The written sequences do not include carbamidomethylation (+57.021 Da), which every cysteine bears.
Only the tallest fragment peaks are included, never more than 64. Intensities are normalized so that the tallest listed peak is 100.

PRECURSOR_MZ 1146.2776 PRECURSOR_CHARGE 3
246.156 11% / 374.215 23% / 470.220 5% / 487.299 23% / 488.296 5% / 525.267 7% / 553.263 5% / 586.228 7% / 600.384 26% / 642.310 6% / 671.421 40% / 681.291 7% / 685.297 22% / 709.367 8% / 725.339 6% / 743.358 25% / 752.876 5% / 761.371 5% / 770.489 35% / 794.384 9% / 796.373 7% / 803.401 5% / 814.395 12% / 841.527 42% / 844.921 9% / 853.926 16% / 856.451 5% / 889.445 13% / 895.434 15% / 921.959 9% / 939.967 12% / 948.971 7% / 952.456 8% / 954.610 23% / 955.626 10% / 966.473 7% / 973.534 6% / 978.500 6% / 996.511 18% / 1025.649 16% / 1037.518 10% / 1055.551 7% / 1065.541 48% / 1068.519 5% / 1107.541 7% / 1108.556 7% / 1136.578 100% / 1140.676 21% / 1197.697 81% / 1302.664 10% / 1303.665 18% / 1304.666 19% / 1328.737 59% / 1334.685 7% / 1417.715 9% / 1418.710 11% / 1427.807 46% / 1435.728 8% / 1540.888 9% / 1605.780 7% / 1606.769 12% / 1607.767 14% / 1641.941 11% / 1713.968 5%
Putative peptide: VPQEACPLGLAPTTSTTATLVMGDALAVALLQAR - confident, 99%
Modified residues: only the fixed ones | Chemical formula: C149H254N40O48S2 | Monoisotopic mass: 3435.8106 Da | Precursor mass error: +0.1 ppm | Intensity explained: 71% | Bond coverage: 23 of 33 | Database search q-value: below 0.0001 | From protein: Arabinose 5-phosphate isomerase (kdsD, A0A6L9JLF3) | Protein positions: 143-176 | Organism: Photorhabdus laumondii | Observed mass: 3435.811 Da | Order taken from the database: V1-A5, P7-L8, P12-T13, S15-A18, A33-R34
Matched peaks: 246.16 = y2; 374.22 = y3; 487.30 = y4; 600.38 = y5; 671.42 = y6; 770.49 = y7; 841.53 = y8; 954.61 = y9; 1025.65 = y10; 1140.68 = y11; 1197.70 = y12; 1328.74 = y13; 1427.81 = y14; 1540.89 = y15; 1641.94 = y16; 525.27 = b5; 685.30 = b6; 895.43 = b8; 952.46 = b9; 1065.54 = b10; 1136.58 = b11; 1334.69 = b13; 1435.73 = b14; 1417.72 = b14-H2O; 1418.71 = b14-NH3; 1606.77 = b16-NH3; 586.23 = internal PQEAC; 488.30 = y4 isotope; 955.63 = y9 isotope; 1607.77 = b16-NH3 isotope

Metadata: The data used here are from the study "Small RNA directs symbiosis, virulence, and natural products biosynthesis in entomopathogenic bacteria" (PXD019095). The sample comes from Photorhabdus laumondii. Protein digestion was performed with trypsin. Acquisition instrument: Q Exactive.